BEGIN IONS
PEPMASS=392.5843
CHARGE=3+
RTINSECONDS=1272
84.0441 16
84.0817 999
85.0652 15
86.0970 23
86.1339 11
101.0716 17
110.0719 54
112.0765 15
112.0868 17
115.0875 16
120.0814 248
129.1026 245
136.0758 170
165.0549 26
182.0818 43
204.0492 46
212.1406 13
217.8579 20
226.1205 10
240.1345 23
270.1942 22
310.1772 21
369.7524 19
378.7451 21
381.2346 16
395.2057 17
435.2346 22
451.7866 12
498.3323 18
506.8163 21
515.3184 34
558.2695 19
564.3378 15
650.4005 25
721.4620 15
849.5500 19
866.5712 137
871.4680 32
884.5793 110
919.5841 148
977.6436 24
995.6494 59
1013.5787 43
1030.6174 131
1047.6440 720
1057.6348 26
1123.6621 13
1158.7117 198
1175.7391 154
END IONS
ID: KQLRALRKY (99%)
Error: +1.0 ppm
Matched intensity: 65%
Bonds covered: 5 of 8
Taxon: Homo sapiens
Order not fixed by the main ion series: L3-R4, A5-R7
Identified fragments: 182.0818 = y1, 310.1772 = y2, 650.4005 = y5, 919.5841 = y7, 1047.6440 = y8, 866.5712 = b7, 451.7866 = y7-NH3²⁺, 1030.6174 = y8-NH3, 240.1345 = b2-NH3, 849.5500 = b7-NH3, 977.6436 = b8-NH3, 1175.7391 = precursor, 84.0441 = imm. Q-NH3, 84.0817 = imm. K-NH3, 86.0970 = imm. L/I, 101.0716 = imm. Q, 112.0868 = imm. R-NH3, 136.0758 = imm. Y

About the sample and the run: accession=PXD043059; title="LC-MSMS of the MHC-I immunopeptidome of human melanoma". The sample material stems from Homo sapiens. Conditions of this sample: extract: MHC class I immunoprecipitated peptides. Undigested sample; no protease applied. The measurements were made on orbitrap.